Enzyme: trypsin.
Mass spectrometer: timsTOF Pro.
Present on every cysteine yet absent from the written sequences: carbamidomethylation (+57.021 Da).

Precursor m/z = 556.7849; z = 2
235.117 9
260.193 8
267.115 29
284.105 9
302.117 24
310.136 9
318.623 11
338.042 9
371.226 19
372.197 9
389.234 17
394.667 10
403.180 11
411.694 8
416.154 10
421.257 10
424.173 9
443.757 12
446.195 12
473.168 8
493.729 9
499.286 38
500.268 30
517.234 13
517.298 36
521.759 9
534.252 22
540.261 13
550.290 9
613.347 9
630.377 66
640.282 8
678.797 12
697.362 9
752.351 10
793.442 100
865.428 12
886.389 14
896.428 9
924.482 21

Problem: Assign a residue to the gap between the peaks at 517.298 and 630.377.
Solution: The two peaks differ by 113.079; this matches leucine or isoleucine (L/I), residue mass 113.084.

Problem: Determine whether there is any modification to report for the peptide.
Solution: No.

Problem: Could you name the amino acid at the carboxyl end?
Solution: The residue is lysine (K).

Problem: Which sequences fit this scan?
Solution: STMYLQELK
Estimated confidence: near certain, 99%

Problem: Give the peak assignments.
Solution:
* 260.193 = y2
* 302.117 = b3-H2O
* 371.226 = y3-H2O
* 389.234 = y3
* 499.286 = y4-H2O
* 500.268 = y4-NH3
* 517.298 = y4
* 534.252 = int(YLQE)
* 613.347 = y5-NH3
* 630.377 = y5
* 793.442 = y6
* 924.482 = y7

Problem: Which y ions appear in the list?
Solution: y2, y3, y4, y5, y6 and y7.

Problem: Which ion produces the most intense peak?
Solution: The identity of the m/z 793.442 peak is y6: the last 6 residues (YLQELK), charge 1+.